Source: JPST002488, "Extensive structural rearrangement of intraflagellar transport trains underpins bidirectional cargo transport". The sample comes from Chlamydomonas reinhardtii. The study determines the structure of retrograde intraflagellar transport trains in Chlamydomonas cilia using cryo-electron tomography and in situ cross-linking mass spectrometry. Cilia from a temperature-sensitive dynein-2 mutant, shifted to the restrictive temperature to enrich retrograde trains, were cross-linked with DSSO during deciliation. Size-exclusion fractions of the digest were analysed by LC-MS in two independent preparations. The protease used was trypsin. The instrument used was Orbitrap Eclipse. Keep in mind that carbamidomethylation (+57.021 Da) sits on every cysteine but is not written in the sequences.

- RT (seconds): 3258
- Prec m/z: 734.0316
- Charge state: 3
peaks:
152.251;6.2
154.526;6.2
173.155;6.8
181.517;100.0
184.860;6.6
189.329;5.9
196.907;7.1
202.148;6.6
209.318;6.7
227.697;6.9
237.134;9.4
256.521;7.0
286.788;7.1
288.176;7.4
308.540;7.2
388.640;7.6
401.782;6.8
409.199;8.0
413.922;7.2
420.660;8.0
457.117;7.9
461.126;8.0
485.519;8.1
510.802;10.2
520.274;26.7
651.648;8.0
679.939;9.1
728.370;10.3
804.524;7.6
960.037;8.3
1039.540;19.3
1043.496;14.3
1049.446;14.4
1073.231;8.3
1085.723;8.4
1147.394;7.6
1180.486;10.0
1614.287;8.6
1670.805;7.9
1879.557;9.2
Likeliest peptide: VHKFPVQLAMWDLGQCDR - 60% / other - 40%
Assignments: 1049.446 (y(8)); 1180.486 (y(9)); 237.134 (b(2)); 510.802 (b(9)++); 1670.805 (y(14)-H2O); 728.370 (p-NH3+++)